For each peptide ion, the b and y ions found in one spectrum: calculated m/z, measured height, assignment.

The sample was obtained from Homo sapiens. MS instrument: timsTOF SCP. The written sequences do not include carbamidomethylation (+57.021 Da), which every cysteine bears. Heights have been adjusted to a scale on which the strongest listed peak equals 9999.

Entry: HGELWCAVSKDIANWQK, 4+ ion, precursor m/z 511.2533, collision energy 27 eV
- 312.150: 9999 = b_5++
- 324.130: 6991 = b_3
- 392.166: 4563 = b_6++
- 437.214: 4077 = b_4
- 461.251: 7182 = y_3
- 545.288: 6991 = y_9++
- 575.294: 2912 = y_4
- 594.822: 6215 = y_10++
- 630.341: 3203 = y_11++
- 646.331: 1942 = y_5
- 710.356: 5922 = y_12++
- 759.415: 5727 = y_6
- 874.442: 3689 = y_7
- 1002.537: 1748 = y_8
- 1089.569: 2232 = y_9

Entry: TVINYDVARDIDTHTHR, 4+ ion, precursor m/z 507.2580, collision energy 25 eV
- 314.207: 8124 = b_3
- 413.226: 6000 = y_3
- 550.284: 3125 = y_4
- 611.308: 6498 = y_10++
- 651.332: 9999 = y_5
- 660.842: 9750 = y_11++
- 718.355: 3249 = y_12++
- 766.359: 7001 = y_6
- 799.887: 5126 = y_13++
- 856.909: 5497 = y_14++
- 857.923: 6874 = b_15++

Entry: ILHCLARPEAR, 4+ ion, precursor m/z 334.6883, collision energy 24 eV
- 246.156: 8354 = y_2
- 314.680: 9882 = y_5++
- 406.741: 9765 = y_7++
- 472.251: 8471 = y_4
- 486.756: 9999 = y_8++
- 628.353: 8114 = y_5
- 812.474: 4235 = y_7

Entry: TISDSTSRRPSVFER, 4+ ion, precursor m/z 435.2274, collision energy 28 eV
- 226.119: 7690 = y_3++
- 304.162: 9999 = y_2
- 451.230: 3076 = y_3
- 523.796: 7436 = y_8++
- 550.298: 3974 = y_4
- 637.330: 6284 = y_5
- 718.866: 6284 = y_12++
- 734.383: 3332 = y_6
- 848.411: 5512 = b_8

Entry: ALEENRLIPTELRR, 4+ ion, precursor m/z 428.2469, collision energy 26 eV
- 386.227: 8827 = y_6++
- 442.769: 9999 = y_7++
- 444.304: 3750 = y_3
- 499.311: 4140 = y_8++
- 573.347: 4140 = y_4
- 634.383: 1719 = y_10++
- 690.380: 3828 = b_12++
- 763.426: 4843 = y_12++
- 771.447: 3281 = y_6

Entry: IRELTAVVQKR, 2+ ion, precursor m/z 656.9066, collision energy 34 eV
- 431.272: 9999 = y_3
- 530.341: 4631 = y_4
- 629.409: 4211 = y_5
- 684.404: 3999 = b_6
- 700.446: 2527 = y_6
- 783.472: 1158 = b_7
- 801.494: 7475 = y_7
- 882.541: 2946 = b_8
- 914.578: 5473 = y_8
- 1043.621: 1999 = y_9
- 1138.694: 2210 = b_10

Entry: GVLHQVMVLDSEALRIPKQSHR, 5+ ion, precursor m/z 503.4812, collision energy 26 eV
- 399.210: 7900 = y_3
- 407.240: 2700 = b_4
- 433.254: 8100 = y_7++
- 527.268: 2199 = y_4
- 535.299: 2300 = b_5
- 567.846: 1899 = y_9++
- 603.365: 3200 = y_10++
- 634.367: 4499 = b_6
- 655.363: 3899 = y_5
- 711.402: 4599 = y_12++
- 752.416: 3899 = y_6
- 765.408: 4399 = b_7
- 768.916: 9999 = y_13++
- 864.476: 7499 = b_8
- 865.500: 2300 = y_7

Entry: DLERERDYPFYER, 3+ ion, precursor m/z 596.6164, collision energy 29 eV
- 229.118: 1758 = b_2
- 304.162: 1515 = y_2
- 400.206: 6728 = b_6++
- 457.720: 9999 = b_7++
- 467.225: 3757 = y_3
- 539.252: 3091 = b_8++
- 573.272: 5878 = y_8++
- 614.293: 4362 = y_4
- 637.794: 3818 = y_9++
- 661.312: 6059 = b_10++
- 711.346: 1637 = y_5
- 742.844: 5029 = b_11++
- 807.365: 7695 = b_12++
- 874.409: 2242 = y_6

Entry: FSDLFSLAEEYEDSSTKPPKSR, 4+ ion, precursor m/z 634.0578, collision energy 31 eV
- 235.108: 4499 = b_2
- 350.135: 3401 = b_3
- 407.251: 2600 = y_7++
- 463.219: 5898 = b_4
- 487.299: 3049 = y_4
- 494.283: 3798 = y_9++
- 551.796: 7250 = y_10++
- 584.352: 9999 = y_5
- 610.287: 2900 = b_5
- 616.318: 7299 = y_11++
- 697.319: 2250 = b_6
- 697.849: 8149 = y_12++
- 712.446: 450 = y_6
- 762.370: 2099 = y_13++
- 810.403: 2600 = b_7
- 813.494: 2849 = y_7
- 826.892: 2600 = y_14++
- 862.410: 4499 = y_15++
- 900.526: 1050 = y_8
- 962.468: 2350 = y_17++
- 987.558: 1550 = y_9
- 1010.483: 2049 = b_9
- 1102.585: 1850 = y_10

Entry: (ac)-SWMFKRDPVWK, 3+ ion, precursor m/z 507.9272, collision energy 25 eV
- 316.129: 8066 = b_2
- 333.192: 9999 = y_2
- 432.261: 5912 = y_3
- 439.721: 8066 = b_6++
- 464.772: 5161 = y_7++
- 529.313: 8066 = y_4
- 538.306: 9247 = y_8++
- 603.826: 5268 = y_9++
- 696.866: 5590 = y_10++
- 928.536: 968 = y_7

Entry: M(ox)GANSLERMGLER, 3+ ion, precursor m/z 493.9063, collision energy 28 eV
- 276.101: 4284 = b_3
- 381.208: 9999 = y_6++
- 417.246: 1904 = y_3
- 445.729: 8666 = y_7++
- 474.267: 3903 = y_4
- 477.176: 7807 = b_5
- 502.271: 4189 = y_8++
- 545.787: 9711 = y_9++
- 602.809: 7807 = y_10++
- 605.308: 4570 = y_5
- 638.327: 8949 = y_11++
- 666.838: 4189 = y_12++

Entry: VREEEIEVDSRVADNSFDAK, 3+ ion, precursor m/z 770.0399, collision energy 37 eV
- 218.150: 5610 = y_2
- 385.219: 1020 = b_3
- 443.219: 9184 = b_7++
- 480.245: 3877 = y_4
- 492.753: 9999 = b_8++
- 514.262: 7548 = b_4
- 567.277: 4489 = y_5
- 605.297: 5815 = y_11++
- 643.305: 3877 = b_5
- 681.320: 4284 = y_6
- 721.368: 3164 = b_12++
- 756.389: 3674 = b_6
- 796.347: 5507 = y_7
- 814.400: 6733 = b_14++
- 833.408: 3877 = y_15++
- 867.384: 8266 = y_8
- 885.431: 4284 = b_7
- 966.453: 4592 = y_9
- 1026.971: 6122 = y_18++
- 1045.985: 2654 = b_18++
- 1081.503: 5000 = b_19++
- 1099.527: 6630 = b_9

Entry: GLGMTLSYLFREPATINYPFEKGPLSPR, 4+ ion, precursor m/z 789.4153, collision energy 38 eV
- 228.134: 5556 = b_3
- 359.175: 6362 = b_4
- 359.204: 2627 = y_3
- 377.732: 8383 = y_7++
- 442.253: 6767 = y_8++
- 460.222: 6264 = b_5
- 472.288: 2221 = y_4
- 515.788: 6869 = y_9++
- 564.314: 9999 = y_10++
- 569.341: 5454 = y_5
- 573.307: 5151 = b_6
- 626.362: 9594 = y_6
- 645.846: 7270 = y_11++
- 660.339: 2827 = b_7
- 684.853: 9091 = b_12++
- 702.867: 6567 = y_12++
- 754.457: 4646 = y_7
- 759.409: 5556 = y_13++
- 809.933: 6767 = y_14++
- 883.500: 7372 = y_8
- 1030.568: 4848 = y_9
- 1127.621: 8583 = y_10

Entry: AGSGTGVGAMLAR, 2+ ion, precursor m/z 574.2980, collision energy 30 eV
- 561.318: 3613 = y_5
- 618.339: 6865 = y_6
- 717.408: 5419 = y_7
- 774.429: 9999 = y_8
- 875.477: 2651 = y_9
- 932.498: 6865 = y_10
- 1019.530: 3493 = y_11
- 1076.552: 3735 = y_12